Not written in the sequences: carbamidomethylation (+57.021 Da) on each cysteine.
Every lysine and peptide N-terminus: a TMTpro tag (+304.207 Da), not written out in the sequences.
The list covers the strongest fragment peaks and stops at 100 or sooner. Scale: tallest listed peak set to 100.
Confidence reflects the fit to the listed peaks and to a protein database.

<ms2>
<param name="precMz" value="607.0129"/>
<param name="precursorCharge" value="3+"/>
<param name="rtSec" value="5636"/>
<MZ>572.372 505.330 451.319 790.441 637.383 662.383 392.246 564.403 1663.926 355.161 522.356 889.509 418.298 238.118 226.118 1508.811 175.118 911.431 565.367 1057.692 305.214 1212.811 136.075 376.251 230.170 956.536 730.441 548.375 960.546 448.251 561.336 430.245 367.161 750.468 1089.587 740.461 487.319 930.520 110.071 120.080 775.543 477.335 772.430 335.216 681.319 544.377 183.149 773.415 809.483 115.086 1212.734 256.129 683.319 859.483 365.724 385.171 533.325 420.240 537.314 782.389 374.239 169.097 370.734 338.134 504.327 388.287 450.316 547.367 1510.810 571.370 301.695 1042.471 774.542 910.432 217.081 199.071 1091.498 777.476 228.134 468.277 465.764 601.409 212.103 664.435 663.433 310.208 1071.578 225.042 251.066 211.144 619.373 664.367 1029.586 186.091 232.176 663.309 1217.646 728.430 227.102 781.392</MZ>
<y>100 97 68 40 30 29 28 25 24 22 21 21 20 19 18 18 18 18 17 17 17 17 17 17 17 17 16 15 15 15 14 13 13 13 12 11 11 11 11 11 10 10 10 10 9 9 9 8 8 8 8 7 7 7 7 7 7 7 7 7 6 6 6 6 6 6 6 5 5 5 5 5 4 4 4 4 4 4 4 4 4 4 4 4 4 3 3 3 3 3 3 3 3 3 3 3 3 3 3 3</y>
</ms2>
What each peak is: 175.118 is y1, 305.214 is intact tag, 355.161 is internal-PQE, 392.246 is b1, 448.251 is y4, 477.335 is a2, 487.319 is b2-H2O, 505.330 is b2, 561.336 is y5, 662.383 is y6, 730.441 is b4, 772.430 is y7-H2O, 773.415 is y7-NH3, 790.441 is y7, 859.483 is b5, 889.509 is y8, 930.520 is b6, 960.546 is y9, 1029.586 is b7, 1071.578 is y10-H2O, 1089.587 is y10, 1217.646 is y11
Possible identities:
1) SIPQEAVQTLSSVR (very high, 99%)
Chemical formula: C72[13C]7H136N20[15N]2O26
Precursor mass error: -0.2 ppm
Share of listed intensity explained: 33%
Backbone bonds with an ion: 11 of 13
Protein match: Tetratricopeptide repeat protein 27 (Ttc27, Q8CD92)
Residues: 783-796
Protein's organism: Mus musculus
Neutral mass: 1818.017 Da
Order not fixed by the main ion series: S11-V13

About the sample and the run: Material from Mus musculus was analysed. The digest was prepared with trypsin. Spectrometer: Orbitrap Fusion Lumos.